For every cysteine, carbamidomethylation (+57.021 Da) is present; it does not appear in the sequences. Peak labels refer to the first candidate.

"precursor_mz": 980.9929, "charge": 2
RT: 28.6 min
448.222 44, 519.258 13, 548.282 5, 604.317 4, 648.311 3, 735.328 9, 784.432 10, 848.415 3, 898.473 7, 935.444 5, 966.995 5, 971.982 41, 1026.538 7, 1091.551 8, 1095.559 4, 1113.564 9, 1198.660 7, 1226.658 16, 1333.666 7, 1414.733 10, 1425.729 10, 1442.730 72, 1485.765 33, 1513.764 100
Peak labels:
1513.764: b15
1442.730: b14
448.222: y3
971.982: precursor-H2O++
1485.765: a15
1226.658: b12
519.258: y4
1414.733: a14
784.432: b8
735.328: y6
1113.564: b11
1198.660: a12
1026.538: b10
898.473: b9
548.282: b11-H2O++
935.444: y8
1095.559: b11-H2O
648.311: y5
848.415: y7
Top candidate: RVSAGLAENQSLSEAWS[+27.9949]K
Confidence in the match: low

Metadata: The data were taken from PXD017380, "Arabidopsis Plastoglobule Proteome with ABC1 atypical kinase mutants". Organism of origin: Arabidopsis thaliana. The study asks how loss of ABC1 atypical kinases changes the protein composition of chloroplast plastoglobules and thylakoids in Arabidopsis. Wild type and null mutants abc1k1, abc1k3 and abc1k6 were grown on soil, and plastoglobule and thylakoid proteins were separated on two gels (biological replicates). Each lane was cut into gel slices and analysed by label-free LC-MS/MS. Experimental condition: strain: Col-0; time: 2.5 weeks growth; medium: soil, 16 hour photoperiod. Digestion was done with trypsin. Recorded on Q Exactive.